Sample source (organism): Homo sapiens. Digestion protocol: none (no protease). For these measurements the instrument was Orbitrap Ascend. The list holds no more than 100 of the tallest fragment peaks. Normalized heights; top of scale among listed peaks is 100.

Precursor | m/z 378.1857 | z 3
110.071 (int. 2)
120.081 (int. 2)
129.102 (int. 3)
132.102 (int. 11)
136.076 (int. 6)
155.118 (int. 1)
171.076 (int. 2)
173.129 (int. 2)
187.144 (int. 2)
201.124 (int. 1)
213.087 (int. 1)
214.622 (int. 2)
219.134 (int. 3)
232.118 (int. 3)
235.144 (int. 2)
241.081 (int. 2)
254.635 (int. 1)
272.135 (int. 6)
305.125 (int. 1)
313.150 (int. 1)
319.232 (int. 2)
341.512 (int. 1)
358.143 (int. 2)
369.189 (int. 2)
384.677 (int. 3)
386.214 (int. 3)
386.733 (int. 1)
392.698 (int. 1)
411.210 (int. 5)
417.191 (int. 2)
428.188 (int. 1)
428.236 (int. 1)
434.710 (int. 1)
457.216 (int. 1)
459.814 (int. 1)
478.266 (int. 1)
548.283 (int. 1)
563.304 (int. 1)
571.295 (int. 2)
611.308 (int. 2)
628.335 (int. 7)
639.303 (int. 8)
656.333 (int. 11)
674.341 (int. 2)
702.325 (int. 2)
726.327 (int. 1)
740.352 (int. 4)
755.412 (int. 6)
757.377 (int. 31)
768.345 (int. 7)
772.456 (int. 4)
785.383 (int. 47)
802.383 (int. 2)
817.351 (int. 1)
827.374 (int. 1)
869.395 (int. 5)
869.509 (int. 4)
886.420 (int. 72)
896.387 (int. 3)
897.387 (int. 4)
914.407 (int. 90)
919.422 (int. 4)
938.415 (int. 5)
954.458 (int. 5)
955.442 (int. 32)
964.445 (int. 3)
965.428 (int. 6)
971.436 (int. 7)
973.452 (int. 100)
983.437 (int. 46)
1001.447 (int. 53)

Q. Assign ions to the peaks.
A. 132.10 is y1, 219.13 is y2, 272.14 is b2, 428.24 is b3, 214.62 is b3^2, 656.33 is b5, 914.41 is b7, 1001.45 is b8, 201.12 is y2-18, 411.21 is b3-17, 254.64 is b4-17^2, 639.30 is b5-17, 768.35 is b6-17, 384.68 is b6-17^2, 897.39 is b7-17, 983.44 is b8-18, 628.34 is a5, 886.42 is a7, 973.45 is a8, 358.14 is PME internal, 369.19 is DRP internal

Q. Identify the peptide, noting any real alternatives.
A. RDRPMEESL, 99%

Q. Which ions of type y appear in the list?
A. y1 and y2.

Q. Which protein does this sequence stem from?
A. Glutamine--tRNA ligase (QARS1, P47897), residues 376 to 384.

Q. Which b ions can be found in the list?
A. b2, b3, b5, b7 and b8.